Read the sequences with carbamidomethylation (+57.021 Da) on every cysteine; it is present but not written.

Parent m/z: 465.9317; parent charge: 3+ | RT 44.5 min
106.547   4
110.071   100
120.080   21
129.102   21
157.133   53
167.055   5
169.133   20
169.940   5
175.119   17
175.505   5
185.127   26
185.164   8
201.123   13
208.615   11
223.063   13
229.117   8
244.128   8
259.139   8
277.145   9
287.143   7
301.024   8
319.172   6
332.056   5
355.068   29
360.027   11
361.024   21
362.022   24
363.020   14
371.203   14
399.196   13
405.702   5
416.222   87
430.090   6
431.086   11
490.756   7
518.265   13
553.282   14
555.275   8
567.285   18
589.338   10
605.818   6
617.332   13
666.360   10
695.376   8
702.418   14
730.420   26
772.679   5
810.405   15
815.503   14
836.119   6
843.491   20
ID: RVDFVLLHPGSR
Probability correct: 0.99
Mods: none
Formula: C63H102N20O16
Monoisotopic mass: 1394.7783 Da
Explained intensity: 43%
From protein: DUF2726 domain-containing protein (NITMOv2_0312, A0A0K2G738)
Organism: Nitrospira moscoviensis
Measured neutral mass: 1394.773 Da
Peak annotations:
110.071: imm(H)
416.222: y4
730.420: b6
120.080: b2-NH3 2+
175.119: y1
553.282: y5
371.203: b3
617.332: b5
399.196: y4-NH3
518.265: b4
208.615: y4 2+
666.360: y6
277.145: y5 2+
319.172: y3

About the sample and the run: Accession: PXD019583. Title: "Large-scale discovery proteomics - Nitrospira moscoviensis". The sample is from Nitrospira moscoviensis. Conditions of this sample: run type: fraction series; strain: M-1; genome: NZ_CP011801.1; material: cells; medium: NOB mineral salts medium with nitrite; setting: membrane bioreactor, steady state; extract: soluble protein fraction, high pH reversed-phase fractionated; fraction: high pH fraction 7. Digestion enzyme: trypsin. The instrument was Q Exactive.